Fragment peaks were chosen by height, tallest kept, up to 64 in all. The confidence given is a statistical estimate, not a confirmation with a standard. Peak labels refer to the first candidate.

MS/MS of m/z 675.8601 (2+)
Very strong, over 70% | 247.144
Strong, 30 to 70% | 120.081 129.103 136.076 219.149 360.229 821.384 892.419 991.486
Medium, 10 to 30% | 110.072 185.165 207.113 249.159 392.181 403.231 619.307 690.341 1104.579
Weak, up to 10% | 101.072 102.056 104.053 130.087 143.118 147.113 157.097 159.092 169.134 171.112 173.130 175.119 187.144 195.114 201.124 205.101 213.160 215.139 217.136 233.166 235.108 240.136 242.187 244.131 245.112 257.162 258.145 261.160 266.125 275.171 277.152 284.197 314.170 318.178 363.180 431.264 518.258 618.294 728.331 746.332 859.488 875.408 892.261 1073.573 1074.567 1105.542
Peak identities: 147.11 [y1 +K]; 275.17 [y2 +Q]; 403.23 [y4 +GA]; 518.26 [y5 +D]; 619.31 [y6 +T]; 690.34 [y7 +A]; 821.38 [y8 +M]; 892.42 [y9 +A]; 991.49 [y10 +V]; 1104.58 [y11 +L]; 247.14 [b2 +VF]; 360.23 [b3 +L]; 129.10 [y1-H2O]; 130.09 [y1-NH3]; 257.16 [y2-H2O]; 258.15 [y2-NH3]; 219.15 [a2]; 143.12 [int VA-CO]; 171.11 [int VA]; 185.17 [int LV-CO]; 213.16 [int LV]; 233.17 [int FL-CO]; 261.16 [int FL]; 284.20 [int LVA]; 431.26 [int FLVA]; 101.07 [imm Q]; 104.05 [imm M]; 120.08 [imm F]
Rank 1: VFLVAMATDGAQK
Conf.: firm
Precursor error: +3.2 ppm
Explained intensity: 71%
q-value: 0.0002
Source protein: Alanine--tRNA ligase (alaS, B0MDQ1)
Residues: 803-815
Neutral mass: 1349.706 Da

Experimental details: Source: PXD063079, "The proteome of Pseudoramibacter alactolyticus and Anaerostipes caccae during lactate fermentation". Organisms in this study: Anaerostipes caccae and Pseudoramibacter alactolyticus. Conditions of this sample: material: cells; time: mid-exponential phase. Cleavage enzyme: trypsin. Instrument used: Q Exactive. Fragmentation used: HCD.